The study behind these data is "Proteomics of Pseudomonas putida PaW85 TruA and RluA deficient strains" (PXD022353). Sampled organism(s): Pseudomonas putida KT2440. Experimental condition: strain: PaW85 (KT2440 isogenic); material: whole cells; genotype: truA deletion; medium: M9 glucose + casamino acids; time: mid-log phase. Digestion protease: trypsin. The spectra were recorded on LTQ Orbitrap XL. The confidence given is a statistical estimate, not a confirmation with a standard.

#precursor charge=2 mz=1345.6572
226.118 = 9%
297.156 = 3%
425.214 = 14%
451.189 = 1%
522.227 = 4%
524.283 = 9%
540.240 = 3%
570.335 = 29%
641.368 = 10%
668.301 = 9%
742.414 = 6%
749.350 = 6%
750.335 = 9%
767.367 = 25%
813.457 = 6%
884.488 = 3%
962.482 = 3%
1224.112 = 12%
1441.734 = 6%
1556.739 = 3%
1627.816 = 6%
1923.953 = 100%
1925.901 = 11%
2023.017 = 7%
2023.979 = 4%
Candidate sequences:
  ENPQAQVPQAADSNQDLAATAPGQLR: fairly high
Explained intensity: 95% | Bond coverage: 12 of 25 | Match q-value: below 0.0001 | Protein: Ribonucleoside-diphosphate reductase (nrdA, Q88NM8) | Taxon: Pseudomonas putida | Observed mass: 2689.300 Da | Order taken from the database: E1-N2, P3-A5, P8-A10, S13-L17, P22-R26
Marked peaks: 226.118 -> PQ internal, 297.156 -> PQA internal, 425.214 -> PQAQ internal, 451.189 -> b(4)-H2O+, 522.227 -> b(5)-H2O+, 524.283 -> PQAQV internal, 540.240 -> b(5)+, 570.335 -> y(5)+, 641.368 -> y(6)+, 668.301 -> b(6)+, 742.414 -> y(7)+, 749.350 -> b(7)-H2O+, 750.335 -> b(7)-NH3+, 767.367 -> b(7)+, 813.457 -> y(8)+, 884.488 -> y(9)+, 962.482 -> y(19)++, 1224.112 -> y(24)++, 1441.734 -> y(14)+, 1556.739 -> y(15)+, 1627.816 -> y(16)+, 1923.953 -> y(19)+, 2023.017 -> y(20)+